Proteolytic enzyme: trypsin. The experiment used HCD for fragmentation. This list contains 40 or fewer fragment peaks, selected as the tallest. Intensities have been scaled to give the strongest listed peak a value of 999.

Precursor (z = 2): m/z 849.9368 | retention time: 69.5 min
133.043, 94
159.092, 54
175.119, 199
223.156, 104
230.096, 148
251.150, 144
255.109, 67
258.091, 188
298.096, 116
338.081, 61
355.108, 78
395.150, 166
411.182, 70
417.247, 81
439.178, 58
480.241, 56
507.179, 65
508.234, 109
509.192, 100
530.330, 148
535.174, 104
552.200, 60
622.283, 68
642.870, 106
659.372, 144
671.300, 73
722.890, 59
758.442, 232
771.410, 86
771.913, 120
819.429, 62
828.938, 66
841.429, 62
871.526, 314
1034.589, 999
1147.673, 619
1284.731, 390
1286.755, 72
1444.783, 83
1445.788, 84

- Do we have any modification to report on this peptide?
  Yes, this peptide carries carbamylation on the N-terminus and carbamidomethylation on C3.

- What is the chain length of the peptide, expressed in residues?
  It contains 13 residues.

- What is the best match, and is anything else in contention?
  (carb)-NPC(cam)HLYIVEILER
Confidence: 99%

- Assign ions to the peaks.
  m/z 175.119: y1
m/z 417.247: y3
m/z 530.330: y4
m/z 659.372: y5
m/z 758.442: y6
m/z 871.526: y7
m/z 1034.589: y8
m/z 1147.673: y9
m/z 1284.731: y10
m/z 642.870: y10^2
m/z 722.890: y11^2
m/z 771.410: y12^2
m/z 255.109: b2
m/z 552.200: b4
m/z 535.174: b4-17
m/z 841.429: parent-17^2
m/z 223.156: internal HL-28
m/z 230.096: internal PC(cam)-28
m/z 251.150: internal HL
m/z 258.091: internal PC(cam)
m/z 298.096: internal C(cam)H
m/z 395.150: internal PC(cam)H
m/z 411.182: internal C(cam)HL
m/z 508.234: internal PC(cam)HL
m/z 671.300: internal PC(cam)HLY
m/z 133.043: immonium C(cam)
m/z 771.913: y12^2 isotope

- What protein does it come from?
  E3 ubiquitin-protein ligase RNF213 (RNF213, Q63HN8), residues 2090 to 2102.

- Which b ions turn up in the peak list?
  b2 and b4.